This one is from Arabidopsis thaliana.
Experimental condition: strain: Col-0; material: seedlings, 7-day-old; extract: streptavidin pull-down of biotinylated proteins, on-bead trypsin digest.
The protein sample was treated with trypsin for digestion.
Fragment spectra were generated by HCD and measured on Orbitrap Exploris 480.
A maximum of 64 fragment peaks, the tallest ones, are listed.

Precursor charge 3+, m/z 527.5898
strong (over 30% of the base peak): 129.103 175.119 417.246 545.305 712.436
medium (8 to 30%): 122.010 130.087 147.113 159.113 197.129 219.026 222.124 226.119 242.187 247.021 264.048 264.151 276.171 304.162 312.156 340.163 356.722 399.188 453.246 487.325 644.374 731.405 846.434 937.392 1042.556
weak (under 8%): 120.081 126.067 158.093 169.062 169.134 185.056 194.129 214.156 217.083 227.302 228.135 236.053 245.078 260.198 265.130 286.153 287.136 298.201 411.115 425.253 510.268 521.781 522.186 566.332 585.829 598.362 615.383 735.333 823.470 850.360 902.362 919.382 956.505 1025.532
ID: C[Methylthio]NFKPVDSVQIER - secure
PTMs: methylthio (MMTS) blocking on C1
Elemental formula: C67H109N19O21S2
Monoisotopic mass: 1579.7487 Da
Error: -0.7 ppm
Share of listed intensity explained: 56%
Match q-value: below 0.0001
Source protein: AT5g04600/T32M21_200 (T32M21_200, Q9LZ65)
Observed mass: 1579.748 Da
Stretches of unproven order: C1-N2, P5-V6
Ions assigned: 175.119: y1, 304.162: y2, 417.246: y3, 545.305: y4, 644.374: y5, 731.405: y6, 846.434: y7, 1042.556: y9, 521.781: y9²⁺, 585.829: y10²⁺, 264.048: b2, 411.115: b3, 735.333: b6, 850.360: b7, 937.392: b8, 158.093: y1-NH3, 286.153: y2-H2O, 287.136: y2-NH3, 264.151: y4-H2O²⁺, 1025.532: y9-NH3, 247.021: b2-NH3, 522.186: b4-NH3, 919.382: b8-H2O, 122.010: a1, 236.053: a2, 169.134: PV-CO internal, 197.129: PV internal, 228.135: VQ internal, 276.171: FK internal, 312.156: PVD internal, 399.188: PVDS internal, 120.081: immonium F